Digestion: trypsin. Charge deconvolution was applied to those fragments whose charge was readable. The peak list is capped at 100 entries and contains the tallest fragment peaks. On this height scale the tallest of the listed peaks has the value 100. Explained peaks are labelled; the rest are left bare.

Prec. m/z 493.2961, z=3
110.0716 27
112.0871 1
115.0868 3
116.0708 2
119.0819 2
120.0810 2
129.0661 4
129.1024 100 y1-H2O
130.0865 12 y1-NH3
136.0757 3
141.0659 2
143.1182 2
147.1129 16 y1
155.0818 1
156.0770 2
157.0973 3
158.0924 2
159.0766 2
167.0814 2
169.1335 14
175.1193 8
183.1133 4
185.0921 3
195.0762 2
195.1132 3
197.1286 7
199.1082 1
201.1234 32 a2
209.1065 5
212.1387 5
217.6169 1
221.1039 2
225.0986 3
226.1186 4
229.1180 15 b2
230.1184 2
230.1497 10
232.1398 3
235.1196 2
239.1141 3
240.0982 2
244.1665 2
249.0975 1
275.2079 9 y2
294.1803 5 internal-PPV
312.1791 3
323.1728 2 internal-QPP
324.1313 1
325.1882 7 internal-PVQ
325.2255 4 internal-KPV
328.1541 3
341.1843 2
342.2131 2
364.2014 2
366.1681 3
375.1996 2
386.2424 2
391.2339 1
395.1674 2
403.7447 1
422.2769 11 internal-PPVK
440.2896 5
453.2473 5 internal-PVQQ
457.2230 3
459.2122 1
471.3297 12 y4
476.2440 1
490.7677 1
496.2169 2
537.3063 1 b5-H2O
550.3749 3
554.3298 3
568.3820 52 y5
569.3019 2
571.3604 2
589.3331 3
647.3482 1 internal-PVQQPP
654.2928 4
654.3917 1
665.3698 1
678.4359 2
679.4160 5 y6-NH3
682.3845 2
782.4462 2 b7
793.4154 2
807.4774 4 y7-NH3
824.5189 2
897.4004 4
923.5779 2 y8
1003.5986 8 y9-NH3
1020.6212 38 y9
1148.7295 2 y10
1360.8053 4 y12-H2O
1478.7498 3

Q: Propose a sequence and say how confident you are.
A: VETKPVQQPPVKK
Certainty: firm, 99%
Other contenders: -

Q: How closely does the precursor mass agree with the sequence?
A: Calculated m/z: 493.2961; error: 0.0 ppm.

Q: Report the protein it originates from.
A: SFRICE_000186 (SFRICE_000186, A0A2H1W1R2, Spodoptera frugiperda), residues 465 to 477 (other genes whose proteins hold it: 1).